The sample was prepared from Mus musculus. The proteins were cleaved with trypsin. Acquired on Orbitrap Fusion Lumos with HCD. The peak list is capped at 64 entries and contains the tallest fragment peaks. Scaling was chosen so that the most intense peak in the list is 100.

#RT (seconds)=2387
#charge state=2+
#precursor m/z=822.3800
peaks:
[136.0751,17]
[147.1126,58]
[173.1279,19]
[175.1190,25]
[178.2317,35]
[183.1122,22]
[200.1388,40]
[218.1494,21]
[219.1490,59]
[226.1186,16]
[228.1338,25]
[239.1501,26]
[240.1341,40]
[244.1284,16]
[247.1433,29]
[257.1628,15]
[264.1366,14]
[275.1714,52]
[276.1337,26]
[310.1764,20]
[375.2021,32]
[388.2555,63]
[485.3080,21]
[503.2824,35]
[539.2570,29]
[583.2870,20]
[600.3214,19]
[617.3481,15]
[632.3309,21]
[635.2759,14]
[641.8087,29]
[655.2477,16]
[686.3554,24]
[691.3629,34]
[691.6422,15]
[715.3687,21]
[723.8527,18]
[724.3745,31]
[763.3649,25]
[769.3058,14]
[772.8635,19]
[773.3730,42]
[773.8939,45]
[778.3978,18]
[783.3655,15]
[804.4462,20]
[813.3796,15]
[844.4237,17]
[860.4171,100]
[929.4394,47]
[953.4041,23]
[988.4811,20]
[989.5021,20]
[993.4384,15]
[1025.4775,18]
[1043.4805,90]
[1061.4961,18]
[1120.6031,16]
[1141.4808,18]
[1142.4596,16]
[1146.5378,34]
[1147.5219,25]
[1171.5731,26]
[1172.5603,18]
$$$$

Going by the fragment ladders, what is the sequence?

Precursor neutral mass is 1642.745 Da (m/z 822.3800, charge state 2+).

Reading the y ions from the C-terminus, with water plus a proton (19.018) as the start:
y1 147.1126: +128.0948 = K
y2 218.1494: +71.0368 = A
y3 275.1714: +57.0220 = G
y4 388.2555: +113.0841 = L/I
y5 503.2824: +115.0269 = D
y6 632.3309: +129.0485 = E
y7 763.3649: +131.0340 = M
y8 860.4171: +97.0522 = P
The whole peptide (MH+) lies 783.34 above the last y ion, matching a gap, left open

b series, reading in from the N-terminus, initial value a proton (1.007):
b2 247.1433: +246.1360 = a gap, perhaps F + V
b3 375.2021: +128.0588 = Q
b ion 1141.4808: +766.2787 = a gap, left open

The complement of y 860.4171 lies 409.14 from b 375.2021: a gap, left open

Putting the steps together: (246.1360 Da)Q(409.14 Da)PMEDLGAK. This is not a full sequence. L stands for leucine or isoleucine, which have the same mass.

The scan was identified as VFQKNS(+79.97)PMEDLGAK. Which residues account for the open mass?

246.1360 Da is VF, whose residues add up to 246.137.
409.14 Da is KNS(+79.97), whose residues add up to 409.136.
Calculated mass 1642.743 Da; observed 1642.745 Da.

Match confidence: confident
Marked peaks: y(1) at 147.1126, y(2)-H2O at 200.1388, y(2) at 218.1494, a(2) at 219.1490, b(2) at 247.1433, y(3)-H2O at 257.1628, y(3) at 275.1714, internal-FQ at 276.1337, b(3) at 375.2021, y(4) at 388.2555, y(5) at 503.2824, y(6) at 632.3309, y(11)++ at 635.2759, b(6)-H3PO4 at 686.3554, y(13)-H3PO4++ at 723.8527, y(7) at 763.3649, prec-H2O++ at 813.3796, y(8) at 860.4171, y(9)-H3PO4 at 929.4394, b(9) at 1141.4808, y(11)-H3PO4 at 1171.5731